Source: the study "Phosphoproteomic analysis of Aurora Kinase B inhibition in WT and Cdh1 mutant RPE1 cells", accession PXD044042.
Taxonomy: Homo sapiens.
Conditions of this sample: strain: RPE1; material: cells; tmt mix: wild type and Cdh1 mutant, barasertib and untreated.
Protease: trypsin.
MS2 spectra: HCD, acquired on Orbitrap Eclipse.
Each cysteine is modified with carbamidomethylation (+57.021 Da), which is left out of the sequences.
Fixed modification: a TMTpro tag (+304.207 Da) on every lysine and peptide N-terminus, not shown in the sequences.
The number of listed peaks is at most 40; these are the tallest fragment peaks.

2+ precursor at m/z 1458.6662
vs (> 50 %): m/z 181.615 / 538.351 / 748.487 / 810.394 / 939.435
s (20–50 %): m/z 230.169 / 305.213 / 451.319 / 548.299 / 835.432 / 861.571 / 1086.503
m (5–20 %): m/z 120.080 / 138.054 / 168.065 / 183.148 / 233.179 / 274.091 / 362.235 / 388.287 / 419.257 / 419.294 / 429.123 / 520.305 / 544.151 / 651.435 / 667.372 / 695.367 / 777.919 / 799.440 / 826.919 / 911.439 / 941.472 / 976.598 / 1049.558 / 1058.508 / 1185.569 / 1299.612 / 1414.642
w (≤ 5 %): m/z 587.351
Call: GGEFDEFVNDDT(+79.97)DDDLPISK 0.99
Chemical formula: C111[13C]14H189N24[15N]4O49P; Matched intensity: 70%; Bonds covered: 16 of 19; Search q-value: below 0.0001; Source protein: RNA polymerase-associated protein CTR9 homolog (CTR9, Q6PD62); Species: Homo sapiens; Observed mass: 2915.318 Da; Stretches of unproven order: D11-D14
Identified fragments: 120.080: immonium F, 305.213: intact tag, 362.235: b1, 419.257: b2, 451.319: y1, 520.305: a3, 538.351: y2, 548.299: b3, 651.435: y3, 667.372: a4, 695.367: b4, 748.487: y4, 810.394: b5, 861.571: y5, 911.439: a6, 939.435: b6, 976.598: y6, 1058.508: a7, 1086.503: b7, 1185.569: b8, 1299.612: b9, 1414.642: b10